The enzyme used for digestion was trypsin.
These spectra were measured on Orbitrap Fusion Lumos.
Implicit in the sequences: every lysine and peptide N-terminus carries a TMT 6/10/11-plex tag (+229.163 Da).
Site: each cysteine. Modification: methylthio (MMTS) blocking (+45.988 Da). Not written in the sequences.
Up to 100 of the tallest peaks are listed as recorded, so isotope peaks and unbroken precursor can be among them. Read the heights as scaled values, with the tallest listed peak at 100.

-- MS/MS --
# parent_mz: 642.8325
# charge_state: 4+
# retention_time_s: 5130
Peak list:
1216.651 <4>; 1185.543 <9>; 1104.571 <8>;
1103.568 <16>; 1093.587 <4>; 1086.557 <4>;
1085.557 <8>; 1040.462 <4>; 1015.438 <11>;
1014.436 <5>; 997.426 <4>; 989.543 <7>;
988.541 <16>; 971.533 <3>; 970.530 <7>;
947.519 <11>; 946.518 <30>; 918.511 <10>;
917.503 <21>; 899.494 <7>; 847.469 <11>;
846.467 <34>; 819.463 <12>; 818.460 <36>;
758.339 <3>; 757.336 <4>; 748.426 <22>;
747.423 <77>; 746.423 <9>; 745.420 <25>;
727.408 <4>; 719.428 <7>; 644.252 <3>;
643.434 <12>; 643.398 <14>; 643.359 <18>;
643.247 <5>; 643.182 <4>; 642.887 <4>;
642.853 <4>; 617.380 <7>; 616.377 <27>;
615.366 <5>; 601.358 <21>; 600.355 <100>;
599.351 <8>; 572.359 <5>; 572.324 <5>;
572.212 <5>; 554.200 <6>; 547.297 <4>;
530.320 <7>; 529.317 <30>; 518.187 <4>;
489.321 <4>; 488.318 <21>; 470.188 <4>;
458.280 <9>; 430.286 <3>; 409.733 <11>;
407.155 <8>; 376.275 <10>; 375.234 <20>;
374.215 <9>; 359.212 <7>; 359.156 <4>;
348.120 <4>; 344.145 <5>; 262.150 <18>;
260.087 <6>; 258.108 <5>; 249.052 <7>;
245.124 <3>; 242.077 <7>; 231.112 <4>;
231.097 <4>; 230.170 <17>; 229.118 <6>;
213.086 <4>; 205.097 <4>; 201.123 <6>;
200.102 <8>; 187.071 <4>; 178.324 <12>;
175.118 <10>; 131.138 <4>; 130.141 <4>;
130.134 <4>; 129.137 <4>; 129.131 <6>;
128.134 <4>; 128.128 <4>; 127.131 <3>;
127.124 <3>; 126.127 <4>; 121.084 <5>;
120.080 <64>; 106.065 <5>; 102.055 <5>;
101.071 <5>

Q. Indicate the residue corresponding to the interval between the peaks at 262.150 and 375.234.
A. Measured gap 113.084 versus residue mass 113.084: a match to leucine or isoleucine (L/I).

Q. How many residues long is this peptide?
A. It has 22 residues.

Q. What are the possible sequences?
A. EVAAFAQFGSDLDAATQ[Deamidated]QLLSR
Match probability: 99%

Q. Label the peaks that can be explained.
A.
101.07	imm(Q)
102.06	imm(E)
120.08	imm(F)
121.08	imm(F) 13C
126.13	tag reporter
127.12	tag reporter
127.13	tag reporter
128.13	tag reporter
128.13	tag reporter
129.13	tag reporter
129.14	tag reporter
130.13	tag reporter
130.14	tag reporter
131.14	tag reporter
175.12	y1
187.07	int(DA)
200.10	int(AQ)
201.12	int(LS)
205.10	int(FG)
213.09	int(TQ[Deamidated]-H2O)
229.12	int(DL)
230.17	whole tag
231.10	int(TQ[Deamidated])
242.08	int(GSD-H2O)
245.12	y2-NH3
258.11	int(Q[Deamidated]Q)
260.09	int(GSD)
262.15	y2
344.15	int(DLD)
359.16	int(TQ[Deamidated]Q)
359.21	b1
375.23	y3
407.16	int(FGSD)
430.29	a2
458.28	b2
488.32	y4
489.32	y4 13C
529.32	b3
530.32	b3 13C
572.36	a4
599.35	y5-NH3
600.36	b4
601.36	b4 13C
616.38	y5
617.38	y5 13C
719.43	a5
727.41	y6-H2O
745.42	y6
746.42	y6 13C
747.42	b5
748.43	b5 13C
818.46	b6
819.46	b6 13C
846.47	y7
847.47	y7 13C
899.49	y8-H2O
917.50	y8
918.51	y8 13C
946.52	b7
947.52	b7 13C
970.53	y9-H2O
971.53	y9-H2O 13C
988.54	y9
989.54	y9 13C
1085.56	y10-H2O
1086.56	y10-H2O 13C
1093.59	b8
1103.57	y10
1104.57	y10 13C
1216.65	y11

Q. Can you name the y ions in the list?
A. y1, y2, y3, y4, y5, y6, y7, y8, y9, y10 and y11.

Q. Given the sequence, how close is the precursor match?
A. The theoretical value, m/z 642.8340, yields a relative error of -2.4 ppm.